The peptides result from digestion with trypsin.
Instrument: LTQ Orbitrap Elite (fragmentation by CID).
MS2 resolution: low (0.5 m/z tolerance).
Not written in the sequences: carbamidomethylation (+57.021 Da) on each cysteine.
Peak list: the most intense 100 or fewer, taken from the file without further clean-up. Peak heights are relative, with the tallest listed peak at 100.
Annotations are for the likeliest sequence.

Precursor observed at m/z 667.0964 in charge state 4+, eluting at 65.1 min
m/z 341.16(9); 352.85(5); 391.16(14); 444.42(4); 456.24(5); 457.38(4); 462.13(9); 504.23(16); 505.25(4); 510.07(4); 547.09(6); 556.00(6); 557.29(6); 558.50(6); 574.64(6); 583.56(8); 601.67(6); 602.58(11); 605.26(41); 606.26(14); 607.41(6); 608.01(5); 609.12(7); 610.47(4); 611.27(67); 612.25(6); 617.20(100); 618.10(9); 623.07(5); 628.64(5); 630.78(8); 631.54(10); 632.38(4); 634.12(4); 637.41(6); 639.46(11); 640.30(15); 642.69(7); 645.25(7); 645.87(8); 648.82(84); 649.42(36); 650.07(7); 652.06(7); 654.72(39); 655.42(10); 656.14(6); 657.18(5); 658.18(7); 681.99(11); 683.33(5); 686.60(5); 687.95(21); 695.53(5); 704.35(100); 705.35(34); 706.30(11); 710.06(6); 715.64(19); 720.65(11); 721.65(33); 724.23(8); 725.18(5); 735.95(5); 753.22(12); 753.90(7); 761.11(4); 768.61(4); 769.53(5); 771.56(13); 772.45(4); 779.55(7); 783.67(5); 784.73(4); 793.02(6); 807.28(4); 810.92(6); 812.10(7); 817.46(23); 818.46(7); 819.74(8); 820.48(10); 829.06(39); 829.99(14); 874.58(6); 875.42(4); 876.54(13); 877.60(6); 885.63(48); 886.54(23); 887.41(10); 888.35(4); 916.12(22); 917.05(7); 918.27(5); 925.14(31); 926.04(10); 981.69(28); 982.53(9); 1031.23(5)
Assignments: y3 +TDR (391.16), y4 +I (504.23), y5 +T (605.26), y6 +V (704.35), y7 +I (817.46), b16+++ (583.56), b17++ +T (925.14), b17+++ (617.20), b18++ +I (981.69), b18+++ (654.72), b19+++ +V (687.95), b20+++ +T (721.65), b6-NH3 (640.30), b17-H2O++ (916.12), y4 isotope (505.25), y5 isotope (606.26), y6 isotope (705.35), y7 isotope (818.46)
Candidate peptides: {"K[Acetyl]QVSDGVAHIHASFNNTIVTITDR": "85%"}
PTMs: acetylation on K1; Precursor mass error: -2.1 ppm; Share of listed intensity explained: 40%; Precursor neutral mass: 2664.356 Da; Order not fixed by the main ion series: K1-N16, T22-R24